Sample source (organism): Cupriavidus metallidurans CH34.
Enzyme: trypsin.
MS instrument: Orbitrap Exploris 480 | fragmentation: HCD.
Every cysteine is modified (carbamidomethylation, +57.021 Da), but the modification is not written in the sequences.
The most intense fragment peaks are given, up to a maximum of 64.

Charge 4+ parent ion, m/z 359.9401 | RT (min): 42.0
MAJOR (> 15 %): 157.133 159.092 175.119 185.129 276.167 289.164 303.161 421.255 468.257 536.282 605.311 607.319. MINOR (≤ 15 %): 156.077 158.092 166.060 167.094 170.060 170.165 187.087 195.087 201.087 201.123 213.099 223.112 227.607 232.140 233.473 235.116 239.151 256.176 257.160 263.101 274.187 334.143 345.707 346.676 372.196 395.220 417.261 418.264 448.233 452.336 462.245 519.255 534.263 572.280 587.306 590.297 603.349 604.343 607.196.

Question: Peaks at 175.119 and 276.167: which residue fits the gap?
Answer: It works out to 101.048, which fits threonine (T) (residue mass 101.048).

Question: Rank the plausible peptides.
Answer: VRPDHLAEGWTR
Est. probability: 99%

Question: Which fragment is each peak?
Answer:
158.092 → y1-NH3
159.092 → imm(W)
175.119 → y1
223.112 → y3-NH3++
239.151 → b2-NH3
256.176 → b2
276.167 → y2
303.161 → b5++
395.220 → b7++
462.245 → y3
468.257 → b4
534.263 → internal PDHLA
572.280 → b10-H2O++
587.306 → b5-H2O
605.311 → b5

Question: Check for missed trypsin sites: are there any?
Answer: No site was missed.

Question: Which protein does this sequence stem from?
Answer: Aminotransferase (DegT/DnrJ/EryC1/StrS-family) (Rmet_2724, Q1LJS9), residues 301 to 312.